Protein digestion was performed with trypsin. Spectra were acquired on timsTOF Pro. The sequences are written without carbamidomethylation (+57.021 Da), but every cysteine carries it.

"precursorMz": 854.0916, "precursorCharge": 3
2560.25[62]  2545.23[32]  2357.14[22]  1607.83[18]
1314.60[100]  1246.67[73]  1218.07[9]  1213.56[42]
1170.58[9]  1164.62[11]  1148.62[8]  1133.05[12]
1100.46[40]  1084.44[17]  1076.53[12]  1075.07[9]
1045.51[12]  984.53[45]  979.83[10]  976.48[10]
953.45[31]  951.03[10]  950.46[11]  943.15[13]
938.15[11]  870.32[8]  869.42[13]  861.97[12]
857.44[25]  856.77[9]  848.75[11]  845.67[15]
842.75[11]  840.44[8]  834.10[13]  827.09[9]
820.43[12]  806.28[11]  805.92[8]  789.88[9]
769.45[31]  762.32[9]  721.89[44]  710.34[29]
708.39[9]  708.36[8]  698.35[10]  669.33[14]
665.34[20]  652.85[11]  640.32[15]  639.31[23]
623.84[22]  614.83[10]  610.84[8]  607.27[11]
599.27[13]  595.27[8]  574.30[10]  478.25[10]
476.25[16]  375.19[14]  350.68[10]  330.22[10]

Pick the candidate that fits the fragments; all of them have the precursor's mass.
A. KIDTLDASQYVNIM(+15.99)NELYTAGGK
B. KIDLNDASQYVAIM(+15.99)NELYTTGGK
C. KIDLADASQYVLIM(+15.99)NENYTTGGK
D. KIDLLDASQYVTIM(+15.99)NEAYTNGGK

D, namely KIDLLDASQYVTIM(+15.99)NEAYTNGGK.

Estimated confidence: 99%
Explained peaks:
ion	m/z
y5	476.25
b10++	574.30
b11-H2O++	614.83
b11++	623.84
y6	639.31
b12-H2O++	665.34
y7	710.34
b13-H2O++	721.89
b7	769.45
y9	953.45
b9	984.53
y10	1100.46
y11	1213.56
b11	1246.67
y12	1314.60
b14	1607.83
b21	2357.14
precursor	2560.25